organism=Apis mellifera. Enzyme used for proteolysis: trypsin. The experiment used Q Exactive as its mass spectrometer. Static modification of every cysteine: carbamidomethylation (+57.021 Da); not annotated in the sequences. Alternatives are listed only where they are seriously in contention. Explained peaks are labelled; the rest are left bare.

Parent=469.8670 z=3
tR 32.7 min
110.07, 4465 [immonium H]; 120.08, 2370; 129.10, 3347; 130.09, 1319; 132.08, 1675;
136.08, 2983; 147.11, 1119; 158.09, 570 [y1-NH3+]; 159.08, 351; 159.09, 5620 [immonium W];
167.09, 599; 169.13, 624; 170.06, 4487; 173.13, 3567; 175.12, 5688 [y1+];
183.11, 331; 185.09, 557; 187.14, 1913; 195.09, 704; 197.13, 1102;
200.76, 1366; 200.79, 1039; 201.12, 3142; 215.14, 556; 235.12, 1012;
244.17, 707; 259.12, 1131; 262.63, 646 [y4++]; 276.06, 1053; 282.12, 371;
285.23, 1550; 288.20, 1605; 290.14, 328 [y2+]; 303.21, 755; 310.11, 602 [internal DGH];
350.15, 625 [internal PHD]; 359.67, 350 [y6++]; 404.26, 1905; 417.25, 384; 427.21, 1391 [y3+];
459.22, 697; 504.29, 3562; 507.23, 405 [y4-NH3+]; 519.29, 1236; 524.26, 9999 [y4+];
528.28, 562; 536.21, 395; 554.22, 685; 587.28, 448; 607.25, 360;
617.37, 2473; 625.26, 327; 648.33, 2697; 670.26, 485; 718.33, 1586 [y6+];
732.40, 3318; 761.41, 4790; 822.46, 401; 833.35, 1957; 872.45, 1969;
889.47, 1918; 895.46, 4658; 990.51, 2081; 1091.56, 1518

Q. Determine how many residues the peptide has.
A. The peptide is 11 residues long.

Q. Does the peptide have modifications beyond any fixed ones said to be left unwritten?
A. No.

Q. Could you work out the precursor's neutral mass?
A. M = (m/z − 1.00728) × 3 = 1406.579 Da.

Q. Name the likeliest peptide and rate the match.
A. WCDLDGHPHDR [0.99]
Likely co-fragmented peptide: ISLTTQLEDTKR/3 at m/z 468.93, with b2+ (201.12), y2+ (303.21), y3+ (404.26), y4+ (519.29), y5+ (648.33), y6+ (761.41), y7+ (889.47)